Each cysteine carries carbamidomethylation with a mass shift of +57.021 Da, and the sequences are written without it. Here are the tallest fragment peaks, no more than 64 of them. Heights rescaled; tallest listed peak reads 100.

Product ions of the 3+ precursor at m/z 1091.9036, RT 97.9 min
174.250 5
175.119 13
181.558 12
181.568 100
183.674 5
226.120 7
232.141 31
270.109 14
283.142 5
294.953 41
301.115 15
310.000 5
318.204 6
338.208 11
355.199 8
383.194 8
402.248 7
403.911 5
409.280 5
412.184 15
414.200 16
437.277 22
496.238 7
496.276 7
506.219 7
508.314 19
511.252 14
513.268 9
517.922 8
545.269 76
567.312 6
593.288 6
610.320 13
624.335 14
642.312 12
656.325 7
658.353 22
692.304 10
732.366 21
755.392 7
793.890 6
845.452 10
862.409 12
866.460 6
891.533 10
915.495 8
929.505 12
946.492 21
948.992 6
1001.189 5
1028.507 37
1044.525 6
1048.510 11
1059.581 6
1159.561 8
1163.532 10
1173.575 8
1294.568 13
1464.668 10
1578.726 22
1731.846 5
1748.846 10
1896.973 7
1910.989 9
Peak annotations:
ion	m/z
y5	545.269
y2	232.141
y6	658.353
y18-H2O(2+)	946.492
b4	414.200
b3	301.115
internal PANE	412.184
internal PANEV	511.252
internal PGDILQ	624.335
internal PGD	270.109
y1	175.119
internal PANEVV	610.320
b6	642.312
y9	929.505
b5	513.268
y11	1173.575
internal PGDI	383.194
b5-NH3	496.238
internal PGDIL	496.276
b7	755.392
y10	1044.525
internal PAN	283.142
Peptide matches: {"DGQLVEIPANEVVPGDILQLEDGTIIPTDGR": "90%"}
PTMs: none; Elemental formula: C142H233N37O51; Calculated mass: 3272.6776 Da; Matched intensity: 39%; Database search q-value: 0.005; Precursor neutral mass: 3272.689 Da

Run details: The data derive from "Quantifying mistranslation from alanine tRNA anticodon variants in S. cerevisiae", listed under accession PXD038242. The sample material stems from Saccharomyces cerevisiae. Sample conditions: material: cells; medium: medium lacking leucine and uracil. Digestion was done with trypsin. Peptides were fragmented with HCD and the spectra were recorded on Orbitrap Eclipse.